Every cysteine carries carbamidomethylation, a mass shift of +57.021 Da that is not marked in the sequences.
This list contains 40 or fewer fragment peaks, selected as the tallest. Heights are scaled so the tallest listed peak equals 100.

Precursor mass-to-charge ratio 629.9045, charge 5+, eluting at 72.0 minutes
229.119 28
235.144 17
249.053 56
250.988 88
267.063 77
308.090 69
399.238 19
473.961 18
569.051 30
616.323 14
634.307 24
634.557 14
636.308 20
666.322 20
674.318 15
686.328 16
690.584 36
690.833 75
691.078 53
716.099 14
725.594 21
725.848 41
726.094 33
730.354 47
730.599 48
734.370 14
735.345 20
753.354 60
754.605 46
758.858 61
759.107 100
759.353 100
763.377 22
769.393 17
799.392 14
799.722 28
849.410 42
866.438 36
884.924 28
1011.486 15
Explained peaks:
  769.393 y14²⁺
  849.410 y15²⁺
  884.924 y16²⁺
  229.119 b2
Sequence: LDGTPEHYVINHACATSENVFRPFGQGK via the M+1 peak (35%); else LDGTPEHYVIN[+0.9840]HACATSENVFRPFGQGK (20%)
Observed mass: 3144.486 Da (M+1 peak)

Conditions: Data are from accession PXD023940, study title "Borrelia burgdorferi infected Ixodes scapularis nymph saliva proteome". Sample details: organism: Ixodes scapularis; material: saliva. Proteins were cut into peptides with trypsin. The experiment used Q Exactive as its mass spectrometer.